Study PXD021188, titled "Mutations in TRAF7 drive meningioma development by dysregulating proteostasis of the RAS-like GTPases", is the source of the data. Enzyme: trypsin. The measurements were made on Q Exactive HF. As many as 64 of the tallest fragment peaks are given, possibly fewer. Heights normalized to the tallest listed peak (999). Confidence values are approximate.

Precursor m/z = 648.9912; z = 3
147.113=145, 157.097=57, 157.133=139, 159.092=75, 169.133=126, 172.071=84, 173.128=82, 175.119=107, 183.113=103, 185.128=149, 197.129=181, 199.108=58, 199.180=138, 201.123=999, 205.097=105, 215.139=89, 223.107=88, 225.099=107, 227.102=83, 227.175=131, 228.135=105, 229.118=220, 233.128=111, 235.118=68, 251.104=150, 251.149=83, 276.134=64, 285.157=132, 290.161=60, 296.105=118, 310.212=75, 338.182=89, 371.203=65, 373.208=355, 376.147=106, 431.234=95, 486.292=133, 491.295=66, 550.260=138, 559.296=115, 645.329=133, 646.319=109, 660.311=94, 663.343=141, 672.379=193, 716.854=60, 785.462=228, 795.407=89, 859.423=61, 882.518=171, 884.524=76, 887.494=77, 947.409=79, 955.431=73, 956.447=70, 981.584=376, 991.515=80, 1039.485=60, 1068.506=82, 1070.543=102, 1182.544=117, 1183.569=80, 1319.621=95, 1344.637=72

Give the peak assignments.
147.11: y1, 373.21: y3, 486.29: y4, 795.41: y7, 955.43: y8, 1068.51: y9, 1319.62: y11, 660.31: y11²⁺, 716.85: y12²⁺, 229.12: b2, 1344.64: b12, 201.12: a2, 285.16: internal LGN

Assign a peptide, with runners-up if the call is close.
DLGNIIHNLC[Carbamidomethyl]GHDLPEK
Reliability: high

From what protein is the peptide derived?
Phosphoinositide 3-kinase regulatory subunit 4 (PIK3R4, Q99570), residues 349 to 365.

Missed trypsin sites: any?
Count: 0.